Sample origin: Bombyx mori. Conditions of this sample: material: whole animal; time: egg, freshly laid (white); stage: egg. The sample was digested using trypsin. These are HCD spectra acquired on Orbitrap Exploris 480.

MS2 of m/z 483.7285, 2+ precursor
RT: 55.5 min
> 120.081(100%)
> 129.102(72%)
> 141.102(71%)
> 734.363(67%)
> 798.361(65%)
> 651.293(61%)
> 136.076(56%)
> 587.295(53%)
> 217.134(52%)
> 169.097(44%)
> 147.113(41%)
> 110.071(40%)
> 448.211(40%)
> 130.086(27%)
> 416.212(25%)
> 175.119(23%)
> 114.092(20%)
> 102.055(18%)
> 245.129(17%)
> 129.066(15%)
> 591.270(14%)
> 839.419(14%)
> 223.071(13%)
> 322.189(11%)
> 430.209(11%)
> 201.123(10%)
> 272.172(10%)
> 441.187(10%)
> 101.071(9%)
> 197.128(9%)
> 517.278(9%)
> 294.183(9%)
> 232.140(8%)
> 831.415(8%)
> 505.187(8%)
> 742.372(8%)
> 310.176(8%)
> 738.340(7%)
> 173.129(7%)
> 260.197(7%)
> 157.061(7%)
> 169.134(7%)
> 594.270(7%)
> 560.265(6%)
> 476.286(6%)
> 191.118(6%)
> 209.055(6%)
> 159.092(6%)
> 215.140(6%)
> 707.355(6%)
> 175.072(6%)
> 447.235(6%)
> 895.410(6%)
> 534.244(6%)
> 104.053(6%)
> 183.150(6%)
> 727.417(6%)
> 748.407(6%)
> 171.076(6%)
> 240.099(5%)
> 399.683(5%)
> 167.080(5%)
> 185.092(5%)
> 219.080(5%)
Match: APFGM(ox)H(ox)FK, probability 70%; alternatively something unlisted, probability 30%
Peak assignments: y1 (147.113); y2 (294.183); y3 (447.235); y4 (594.270); y5 (651.293); y6 (798.361); y6^2 (399.683); y7 (895.410); y7^2 (448.211); b2 (169.097); y1-18 (129.102); y1-17 (130.086); y3-17 (430.209); y5-64 (587.295); y6-64 (734.363); y7-64 (831.415); y7-64^2 (416.212); a2 (141.102); int PF-28 (217.134); int PF (245.129); int FGM(ox)H(ox) (505.187); Imm-M (104.053); Imm-H (110.071); Imm-F (120.081)